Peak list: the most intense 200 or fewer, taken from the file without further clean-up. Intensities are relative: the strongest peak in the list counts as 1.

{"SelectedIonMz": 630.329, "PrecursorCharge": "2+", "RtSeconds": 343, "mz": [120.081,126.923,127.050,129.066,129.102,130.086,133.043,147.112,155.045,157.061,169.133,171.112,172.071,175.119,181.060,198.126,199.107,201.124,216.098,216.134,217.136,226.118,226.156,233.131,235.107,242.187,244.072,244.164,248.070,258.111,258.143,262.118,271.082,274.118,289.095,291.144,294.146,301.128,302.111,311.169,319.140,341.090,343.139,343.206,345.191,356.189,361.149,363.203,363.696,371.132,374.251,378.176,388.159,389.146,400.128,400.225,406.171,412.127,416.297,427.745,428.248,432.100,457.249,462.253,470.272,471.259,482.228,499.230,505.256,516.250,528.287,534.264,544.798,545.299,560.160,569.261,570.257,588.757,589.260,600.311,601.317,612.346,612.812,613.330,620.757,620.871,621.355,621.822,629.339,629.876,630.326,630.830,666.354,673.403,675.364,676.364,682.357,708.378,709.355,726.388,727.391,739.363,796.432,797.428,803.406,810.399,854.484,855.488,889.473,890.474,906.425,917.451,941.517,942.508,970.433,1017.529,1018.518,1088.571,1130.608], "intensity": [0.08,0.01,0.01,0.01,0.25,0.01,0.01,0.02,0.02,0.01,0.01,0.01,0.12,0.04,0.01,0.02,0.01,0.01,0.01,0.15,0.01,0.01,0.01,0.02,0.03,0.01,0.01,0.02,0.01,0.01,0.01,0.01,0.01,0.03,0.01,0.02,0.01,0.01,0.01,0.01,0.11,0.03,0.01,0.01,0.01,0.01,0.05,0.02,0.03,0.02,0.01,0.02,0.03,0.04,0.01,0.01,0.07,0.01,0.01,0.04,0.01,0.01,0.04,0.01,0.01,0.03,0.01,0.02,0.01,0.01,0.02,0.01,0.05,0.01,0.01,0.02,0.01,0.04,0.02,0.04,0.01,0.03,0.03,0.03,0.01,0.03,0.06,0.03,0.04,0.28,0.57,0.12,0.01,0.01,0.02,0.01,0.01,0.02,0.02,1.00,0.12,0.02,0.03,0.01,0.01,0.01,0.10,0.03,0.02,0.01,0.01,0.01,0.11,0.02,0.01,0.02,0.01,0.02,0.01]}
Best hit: GNFSKPTAGGPAR
P(correct): 0.99
Runners-up: none
Formula: C54H86N18O17; Calculated monoisotopic mass: 1258.6418 Da; Share of listed intensity explained: 67%; Backbone bonds with an ion: 9 of 12; Neutral mass: 1258.643 Da; Residues the ladder does not order: G1-N2, P6-T7, P11-A12
Fragment ions: 120.081 imm F, 129.066 int(AG), 155.045 b2-NH3, 171.112 int(PT-CO), 172.071 b2, 175.119 y1, 199.107 int(PT), 216.134 int(SK), 217.136 int(SK) 13C, 226.118 int(GPA), 226.156 int(KP), 235.107 int(FS), 262.118 int(NF), 291.144 a3, 301.128 b3-H2O, 302.111 b3-NH3, 319.140 b3, 343.206 y3, 345.191 int(FSK-H2O), 363.203 int(FSK), 363.696 y8++, 378.176 a4, 388.159 b4-H2O, 389.146 b4-NH3, 400.225 y4, 406.171 b4, 427.745 y9++, 428.248 y9++ 13C, 457.249 y5, 462.253 y10-H2O++, 471.259 y10++, 516.250 b5-H2O, 528.287 y6, 534.264 b5, 544.798 y11++, 545.299 y11++ 13C, 630.326 precursor++, 630.830 precursor++ 13C, 708.378 y8-H2O, 709.355 y8-NH3, 726.388 y8, 727.391 y8 13C, 803.406 b8, 854.484 y9, 855.488 y9 13C, 917.451 b10, 941.517 y10, 1088.571 y11
Further peaks fit a co-eluting peptide: QC[+57.0215]C[+57.0215]AGLSSTM[+15.9949]K, charge 2, m/z 629.76; its peaks: 147.112 y1, 289.095 b2, 294.146 y2, 482.228 y4, 569.261 y5, 739.363 y7, 810.399 y8, 970.433 y9

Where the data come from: For digestion, trypsin was used. Frag. method: HCD.